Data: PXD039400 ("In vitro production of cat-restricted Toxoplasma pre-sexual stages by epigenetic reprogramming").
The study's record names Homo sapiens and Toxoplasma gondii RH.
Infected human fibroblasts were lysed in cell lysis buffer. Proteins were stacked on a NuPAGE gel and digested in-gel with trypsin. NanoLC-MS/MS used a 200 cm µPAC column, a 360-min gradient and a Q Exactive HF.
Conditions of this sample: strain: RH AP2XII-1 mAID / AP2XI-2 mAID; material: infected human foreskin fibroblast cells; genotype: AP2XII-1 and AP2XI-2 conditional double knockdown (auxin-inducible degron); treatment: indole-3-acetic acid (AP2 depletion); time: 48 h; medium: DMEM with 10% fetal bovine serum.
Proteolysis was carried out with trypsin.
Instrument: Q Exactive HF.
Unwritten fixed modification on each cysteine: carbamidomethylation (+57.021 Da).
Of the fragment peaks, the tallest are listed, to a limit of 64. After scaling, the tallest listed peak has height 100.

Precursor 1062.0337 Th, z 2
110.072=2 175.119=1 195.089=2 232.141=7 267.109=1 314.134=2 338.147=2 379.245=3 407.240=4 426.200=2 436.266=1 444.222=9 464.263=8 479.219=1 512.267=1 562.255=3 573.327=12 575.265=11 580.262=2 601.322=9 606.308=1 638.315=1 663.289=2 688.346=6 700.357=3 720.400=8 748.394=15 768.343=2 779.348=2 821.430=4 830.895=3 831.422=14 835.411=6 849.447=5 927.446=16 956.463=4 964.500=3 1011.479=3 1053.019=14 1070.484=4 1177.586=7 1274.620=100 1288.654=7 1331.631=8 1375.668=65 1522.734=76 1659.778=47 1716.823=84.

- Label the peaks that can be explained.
  175.12,y1
232.14,y2
444.22,y4
575.27,y5
688.35,y6
835.41,y7
1177.59,y10
1274.62,y11
1375.67,y12
1522.73,y13
1659.78,y14
1716.82,y15
927.45,y16 2+
407.24,b4
464.26,b5
601.32,b6
748.39,b7
849.45,b8
1288.65,b12
831.42,b8-H2O
379.25,a4
436.27,a5
573.33,a6
720.40,a7
1053.02,precursor-H2O 2+
195.09,int(HG)
314.13,int(TPD)
479.22,int(HGHF)
110.07,imm(H)

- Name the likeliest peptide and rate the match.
  GLVHGHFTPDNLFIMPDGR
Probability: 0.99